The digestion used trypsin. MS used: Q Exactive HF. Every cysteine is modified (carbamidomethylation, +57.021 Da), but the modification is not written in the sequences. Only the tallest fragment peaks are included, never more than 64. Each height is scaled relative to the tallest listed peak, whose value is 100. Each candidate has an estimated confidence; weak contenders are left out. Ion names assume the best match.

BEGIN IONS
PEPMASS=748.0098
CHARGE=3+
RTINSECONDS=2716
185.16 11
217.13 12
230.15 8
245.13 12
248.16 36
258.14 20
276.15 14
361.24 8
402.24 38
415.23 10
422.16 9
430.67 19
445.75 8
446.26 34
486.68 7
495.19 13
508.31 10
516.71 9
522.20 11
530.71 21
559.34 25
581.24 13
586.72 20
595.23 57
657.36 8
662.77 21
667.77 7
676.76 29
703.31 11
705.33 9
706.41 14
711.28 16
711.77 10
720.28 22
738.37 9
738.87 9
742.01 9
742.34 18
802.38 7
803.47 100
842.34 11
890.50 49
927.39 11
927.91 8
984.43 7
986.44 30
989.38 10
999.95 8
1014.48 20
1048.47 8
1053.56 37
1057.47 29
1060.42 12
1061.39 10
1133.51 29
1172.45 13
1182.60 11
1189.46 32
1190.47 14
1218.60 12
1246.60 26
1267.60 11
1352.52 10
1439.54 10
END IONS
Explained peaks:
276.15,y2 +EK
446.26,y4 +GI
559.34,y5 +L
706.41,y6 +F
803.47,y7 +P
402.24,y7^2
890.50,y8 +S
445.75,y8^2
1053.56,y9 +Y
1182.60,y10 +E
999.95,y17^2
1057.47,y18^2 +D
430.67,b7^2
989.38,b8 +E
495.19,b8^2
1060.42,b9 +A
530.71,b9^2
1189.46,b10 +E
595.23,b10^2
1352.52,b11 +Y
676.76,b11^2
1439.54,b12 +S
720.28,b12^2
842.34,b14^2 +PF
927.39,b16^2 +LG
1048.47,b18^2 +IE
258.14,y2-H2O
422.16,b7-NH3^2
486.68,b8-NH3^2
522.20,b9-NH3^2
1172.45,b10-NH3
586.72,b10-NH3^2
667.77,b11-H2O^2
711.28,b12-H2O^2
711.77,b12-NH3^2
742.01,precursor-H2O^3
742.34,precursor-NH3^3
217.13,internal PF-CO
245.13,internal PF
415.23,internal PFLG
657.36,internal PFLGIE
ID: KDDDRDDEAEYSPFLGIEK (prob. 50%); or KDDDRDDEAEYSPFLGLEK (prob. 50%)
These differ only by I and L, which have the same mass.
Neutral mass: 2241.008 Da